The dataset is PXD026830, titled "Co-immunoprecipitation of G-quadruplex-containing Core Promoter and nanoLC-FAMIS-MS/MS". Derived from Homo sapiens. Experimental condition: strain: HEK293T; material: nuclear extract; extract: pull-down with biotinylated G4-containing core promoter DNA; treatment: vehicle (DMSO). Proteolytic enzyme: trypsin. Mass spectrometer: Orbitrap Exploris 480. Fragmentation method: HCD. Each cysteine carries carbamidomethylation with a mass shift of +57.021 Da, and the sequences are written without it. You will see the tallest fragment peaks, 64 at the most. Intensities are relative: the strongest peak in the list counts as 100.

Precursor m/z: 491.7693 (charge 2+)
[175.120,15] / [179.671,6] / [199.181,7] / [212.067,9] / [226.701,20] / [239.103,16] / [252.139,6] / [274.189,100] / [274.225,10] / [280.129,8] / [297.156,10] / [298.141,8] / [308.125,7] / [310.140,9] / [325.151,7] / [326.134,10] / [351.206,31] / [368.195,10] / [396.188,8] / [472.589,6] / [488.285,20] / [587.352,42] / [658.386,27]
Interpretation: ND(-h2o)LAVVDVR [fairly high]
Mods: dehydration on D2 | Elemental formula: C42H71N13O14 | Matched intensity: 65% | Backbone bonds with an ion: 6 of 8 | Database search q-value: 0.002 | Taxon: Homo sapiens | Neutral mass: 981.524 Da
Assignments: 175.120 is y1; 212.067 is b2; 274.189 is y2; 297.156 is a3; 308.125 is b3-NH3; 325.151 is b3; 368.195 is a4; 396.188 is b4; 488.285 is y4; 587.352 is y5; 658.386 is y6